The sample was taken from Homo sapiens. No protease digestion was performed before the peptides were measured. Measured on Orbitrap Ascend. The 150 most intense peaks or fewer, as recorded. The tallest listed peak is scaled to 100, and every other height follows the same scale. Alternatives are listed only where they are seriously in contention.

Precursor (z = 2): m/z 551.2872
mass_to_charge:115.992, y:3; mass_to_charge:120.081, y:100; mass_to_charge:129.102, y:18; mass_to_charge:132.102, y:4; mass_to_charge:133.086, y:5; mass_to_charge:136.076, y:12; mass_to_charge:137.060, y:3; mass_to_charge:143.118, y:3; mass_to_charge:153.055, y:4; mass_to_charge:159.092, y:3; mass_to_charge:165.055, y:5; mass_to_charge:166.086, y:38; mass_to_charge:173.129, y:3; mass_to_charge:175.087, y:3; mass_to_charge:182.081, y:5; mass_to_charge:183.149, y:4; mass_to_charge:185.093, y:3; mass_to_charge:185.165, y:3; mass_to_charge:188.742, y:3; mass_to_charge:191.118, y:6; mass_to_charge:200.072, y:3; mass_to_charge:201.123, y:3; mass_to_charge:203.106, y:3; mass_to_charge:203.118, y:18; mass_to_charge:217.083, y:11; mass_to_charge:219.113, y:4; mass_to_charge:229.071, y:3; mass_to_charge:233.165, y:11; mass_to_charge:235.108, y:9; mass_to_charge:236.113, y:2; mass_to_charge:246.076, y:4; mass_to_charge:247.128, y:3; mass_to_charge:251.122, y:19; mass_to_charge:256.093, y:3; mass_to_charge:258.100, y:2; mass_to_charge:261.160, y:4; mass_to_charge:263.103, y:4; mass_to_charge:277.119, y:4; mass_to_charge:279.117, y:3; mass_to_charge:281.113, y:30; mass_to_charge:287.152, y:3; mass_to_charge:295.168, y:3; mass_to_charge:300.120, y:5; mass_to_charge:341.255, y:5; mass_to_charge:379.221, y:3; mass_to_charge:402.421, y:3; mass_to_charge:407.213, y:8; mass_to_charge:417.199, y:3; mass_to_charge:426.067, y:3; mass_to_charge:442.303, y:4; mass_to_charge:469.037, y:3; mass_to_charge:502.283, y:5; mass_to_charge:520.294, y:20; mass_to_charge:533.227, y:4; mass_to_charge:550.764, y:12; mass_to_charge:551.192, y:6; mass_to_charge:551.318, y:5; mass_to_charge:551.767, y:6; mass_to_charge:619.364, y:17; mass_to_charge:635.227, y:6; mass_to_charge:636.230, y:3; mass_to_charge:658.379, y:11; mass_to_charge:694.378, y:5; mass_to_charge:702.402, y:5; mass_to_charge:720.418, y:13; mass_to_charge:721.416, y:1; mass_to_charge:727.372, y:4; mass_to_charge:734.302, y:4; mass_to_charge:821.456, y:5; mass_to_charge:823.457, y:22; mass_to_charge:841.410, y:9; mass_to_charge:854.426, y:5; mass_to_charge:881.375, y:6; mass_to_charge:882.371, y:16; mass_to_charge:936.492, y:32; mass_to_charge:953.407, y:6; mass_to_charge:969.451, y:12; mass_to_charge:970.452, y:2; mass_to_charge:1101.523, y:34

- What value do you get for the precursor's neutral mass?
  That works out to 1100.560 Da: (m/z − 1.00728) × 2.

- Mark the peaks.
  166.086 y1 +F, 281.113 y2 +D, 823.457 y7, 279.117 b2 +FM, 407.213 b3 +K, 520.294 b4 +I, 619.364 b5 +V, 720.418 b6 +T, 821.456 b7 +T, 936.492 b8 +D, 263.103 y2-H2O, 502.283 b4-H2O, 702.402 b6-H2O, 251.122 a2, 379.221 a3, 173.129 internal VT-CO, 201.123 internal VT, 217.083 internal TD, 341.255 internal KIV, 417.199 internal VTTD, 442.303 internal KIVT, 120.081 imm F, 721.416 b6 isotope

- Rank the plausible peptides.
    FMKIVTTDF, 99%

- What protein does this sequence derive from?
  Lysosomal Pro-X carboxypeptidase (PRCP, P42785), residues 218 to 226.

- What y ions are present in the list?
  y1, y2 and y7.

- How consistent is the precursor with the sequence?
  The m/z should be 551.2861 in theory, so the error is +2.0 ppm.